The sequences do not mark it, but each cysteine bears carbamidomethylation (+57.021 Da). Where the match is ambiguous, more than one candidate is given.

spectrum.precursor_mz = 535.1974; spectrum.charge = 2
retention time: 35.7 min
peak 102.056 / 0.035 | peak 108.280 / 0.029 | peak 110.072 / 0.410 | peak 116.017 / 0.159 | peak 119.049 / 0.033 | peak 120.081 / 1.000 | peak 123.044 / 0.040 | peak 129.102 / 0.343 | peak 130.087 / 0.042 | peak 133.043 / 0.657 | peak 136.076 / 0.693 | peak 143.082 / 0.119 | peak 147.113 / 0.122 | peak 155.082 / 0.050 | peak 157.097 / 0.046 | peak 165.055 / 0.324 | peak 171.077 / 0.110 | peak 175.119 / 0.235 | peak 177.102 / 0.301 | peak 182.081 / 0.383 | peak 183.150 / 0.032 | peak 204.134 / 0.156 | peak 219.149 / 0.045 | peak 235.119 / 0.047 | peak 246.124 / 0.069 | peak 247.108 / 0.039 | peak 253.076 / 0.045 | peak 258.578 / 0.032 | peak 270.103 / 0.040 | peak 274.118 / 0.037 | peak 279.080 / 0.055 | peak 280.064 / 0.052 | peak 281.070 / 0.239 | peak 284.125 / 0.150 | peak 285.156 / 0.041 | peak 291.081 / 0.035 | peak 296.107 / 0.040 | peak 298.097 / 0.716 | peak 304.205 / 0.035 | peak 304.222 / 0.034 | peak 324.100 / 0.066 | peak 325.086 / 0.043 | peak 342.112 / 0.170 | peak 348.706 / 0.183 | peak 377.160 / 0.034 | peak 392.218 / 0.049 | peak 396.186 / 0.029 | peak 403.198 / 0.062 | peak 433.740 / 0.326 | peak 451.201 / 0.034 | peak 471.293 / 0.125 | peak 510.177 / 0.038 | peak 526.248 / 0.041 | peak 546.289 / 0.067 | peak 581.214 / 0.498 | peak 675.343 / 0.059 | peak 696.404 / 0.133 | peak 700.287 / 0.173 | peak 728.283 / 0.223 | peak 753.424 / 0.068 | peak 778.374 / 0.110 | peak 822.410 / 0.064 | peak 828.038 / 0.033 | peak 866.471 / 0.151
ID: CHPDAFCY 98%
Elemental formula: C46H60N12O14S2; Precursor error: +0.9 ppm; Backbone bonds with an ion: 5 of 7; Protein match: Nidogen-1 (NID1, P14543); Location: 811-818; Organism: Homo sapiens; Measured neutral mass: 1068.380 Da
Annotated peaks:
182.081  y1
342.112  y2
298.097  b2
510.177  b4
581.214  b5
728.283  b6
324.100  y2-H2O
133.043  a1
270.103  a2
700.287  a6
235.119  int HP
284.125  int PDA
110.072  imm. H
120.081  imm. F
136.076  imm. Y

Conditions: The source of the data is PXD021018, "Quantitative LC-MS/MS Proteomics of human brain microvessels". The sample originates from Homo sapiens. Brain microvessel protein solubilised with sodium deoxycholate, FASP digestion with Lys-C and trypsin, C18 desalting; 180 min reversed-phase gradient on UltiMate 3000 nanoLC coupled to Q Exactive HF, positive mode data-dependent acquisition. The sample: material: brain microvessels; extract: tryptic peptides (FASP). Enzyme used for proteolysis: trypsin. Tandem mass spectra were obtained on Q Exactive HF by means of HCD fragmentation.